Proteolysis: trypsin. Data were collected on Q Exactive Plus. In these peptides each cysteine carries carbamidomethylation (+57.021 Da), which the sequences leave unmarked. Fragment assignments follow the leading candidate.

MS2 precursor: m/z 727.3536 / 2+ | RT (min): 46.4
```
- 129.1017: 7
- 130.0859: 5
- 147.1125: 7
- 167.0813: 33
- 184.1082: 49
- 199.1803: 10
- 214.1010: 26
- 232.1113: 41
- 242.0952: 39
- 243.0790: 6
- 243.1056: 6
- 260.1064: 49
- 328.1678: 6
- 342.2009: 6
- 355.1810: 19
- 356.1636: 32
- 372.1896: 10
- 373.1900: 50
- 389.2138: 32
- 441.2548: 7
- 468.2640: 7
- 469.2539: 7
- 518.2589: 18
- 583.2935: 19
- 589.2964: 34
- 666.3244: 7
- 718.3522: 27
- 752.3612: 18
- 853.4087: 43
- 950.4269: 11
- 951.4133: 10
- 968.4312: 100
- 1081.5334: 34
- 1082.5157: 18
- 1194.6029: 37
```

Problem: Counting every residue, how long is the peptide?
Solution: Residue count: 12.

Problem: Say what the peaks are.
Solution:
ion	m/z
y1 +K	147.1125
y3 +NQ	389.2138
y4 +E	518.2589
y5 +A	589.2964
y6 +Y	752.3612
y7 +T	853.4087
y8 +D	968.4312
y9 +I	1081.5334
y10 +L	1194.6029
b2 +QM	260.1064
b3 +L	373.1900
y1-H2O	129.1017
y1-NH3	130.0859
y3-NH3	372.1896
y8-H2O	950.4269
y8-NH3	951.4133
b2-H2O	242.0952
b2-NH3	243.0790
b3-H2O	355.1810
b3-NH3	356.1636
b4-H2O	468.2640
b4-NH3	469.2539
b5-H2O	583.2935
a2	232.1113
precursor-H2O++	718.3522
LID internal	342.2009

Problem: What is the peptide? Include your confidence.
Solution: QMLIDTYAENQK (confidence 99%)

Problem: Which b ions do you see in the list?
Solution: b2 and b3.

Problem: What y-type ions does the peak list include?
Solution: y1, y3, y4, y5, y6, y7, y8, y9 and y10.

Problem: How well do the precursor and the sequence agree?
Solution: The m/z calculates to 727.3532, so the error is +0.5 ppm.